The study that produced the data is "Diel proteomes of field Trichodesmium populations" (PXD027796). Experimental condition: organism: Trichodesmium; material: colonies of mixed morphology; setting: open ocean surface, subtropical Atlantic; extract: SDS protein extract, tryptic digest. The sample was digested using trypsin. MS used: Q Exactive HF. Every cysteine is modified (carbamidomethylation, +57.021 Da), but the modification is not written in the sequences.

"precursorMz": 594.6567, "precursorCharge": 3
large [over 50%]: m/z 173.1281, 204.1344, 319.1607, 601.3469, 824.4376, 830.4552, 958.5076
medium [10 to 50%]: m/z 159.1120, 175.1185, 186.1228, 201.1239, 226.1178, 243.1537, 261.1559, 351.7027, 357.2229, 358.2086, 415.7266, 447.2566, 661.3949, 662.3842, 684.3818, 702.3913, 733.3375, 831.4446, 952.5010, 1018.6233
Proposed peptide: TVRPFTQQYTLKN[+0.9840]GK
Match probability: 0.98
Modified residues: deamidation on N13
Precursor mass error: +0.6 ppm
Matched intensity: 77%
Order not shown by the fragments: T1-V2, P4-F5, T10-L11, G14-K15
Marked peaks:
173.1281,a2
186.1228,y2-H2O
201.1239,b2
204.1344,y2
319.1607,y3
351.7027,b6^2+
357.2229,b3
415.7266,b7^2+
447.2566,y4
601.3469,b5
661.3949,y6
684.3818,b6-H2O
702.3913,b6
824.4376,y7
830.4552,b7
952.5010,y8
958.5076,b8